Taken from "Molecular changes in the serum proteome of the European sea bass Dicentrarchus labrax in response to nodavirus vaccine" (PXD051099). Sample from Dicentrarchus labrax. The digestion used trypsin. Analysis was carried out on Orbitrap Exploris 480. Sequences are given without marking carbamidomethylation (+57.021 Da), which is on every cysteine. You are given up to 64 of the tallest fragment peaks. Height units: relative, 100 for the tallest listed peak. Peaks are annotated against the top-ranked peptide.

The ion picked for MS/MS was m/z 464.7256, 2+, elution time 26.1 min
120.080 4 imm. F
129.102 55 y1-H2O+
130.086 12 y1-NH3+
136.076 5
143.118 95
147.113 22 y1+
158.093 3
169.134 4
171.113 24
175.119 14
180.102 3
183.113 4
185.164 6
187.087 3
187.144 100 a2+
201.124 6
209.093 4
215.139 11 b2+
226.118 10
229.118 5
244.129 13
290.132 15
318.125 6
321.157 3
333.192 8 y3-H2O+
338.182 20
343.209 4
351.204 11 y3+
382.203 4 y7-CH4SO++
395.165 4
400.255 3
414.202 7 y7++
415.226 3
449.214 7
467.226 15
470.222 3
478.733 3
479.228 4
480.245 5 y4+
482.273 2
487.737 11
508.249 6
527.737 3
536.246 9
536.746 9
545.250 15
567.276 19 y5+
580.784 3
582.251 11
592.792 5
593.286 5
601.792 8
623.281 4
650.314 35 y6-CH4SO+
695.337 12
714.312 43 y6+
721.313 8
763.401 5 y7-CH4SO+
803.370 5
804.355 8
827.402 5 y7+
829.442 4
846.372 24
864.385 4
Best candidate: TLM(+15.99)SEGFK
Probability: 0.99
Chemical formula: C40H65N9O14S
Error: -0.6 ppm
Explained intensity: 44%
Backbone bonds with an ion: 6 of 7
Protein match: Prothrombin (f2, A0A8C4GZK5)
Location: 485-492